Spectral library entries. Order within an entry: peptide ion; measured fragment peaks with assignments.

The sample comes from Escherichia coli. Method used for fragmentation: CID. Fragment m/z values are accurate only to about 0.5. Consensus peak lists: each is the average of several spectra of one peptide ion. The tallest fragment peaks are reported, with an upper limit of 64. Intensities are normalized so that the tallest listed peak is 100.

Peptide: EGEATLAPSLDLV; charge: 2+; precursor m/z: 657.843
    229.2 ... 3
    346.1 ... 3 <y3+>
    369.0 ... 2
    387.1 ... 3 <b4+>
    452.4 ... 2
    454.1 ... 2
    470.2 ... 3 <b5-H2O+>
    487.9 ... 2
    494.5 ... 1
    525.0 ... 2
    526.3 ... 2
    533.5 ... 2
    545.8 ... 3
    565.0 ... 4
    583.2 ... 8 <b6-H2O+>
    590.3 ... 6
    593.1 ... 2
    599.2 ... 22
    601.2 ... 34 <b6+>
    612.8 ... 4
    616.7 ... 1
    618.1 ... 2
    625.1 ... 3
    626.6 ... 3
    635.2 ... 4
    636.0 ... 7
    637.0 ... 4
    639.4 ... 10
    640.6 ... 1
    643.4 ... 100 <y6+>
    644.1 ... 7
    648.5 ... 2
    672.3 ... 26 <b7+>
    714.3 ... 38 <y7+>
    827.4 ... 7 <y8+>
    856.5 ... 2
    969.3 ... 11 <b10+>
    1084.3 ... 13 <b11+>
    1168.8 ... 3
    1197.4 ... 8 <b12+>
ID confidence: very strong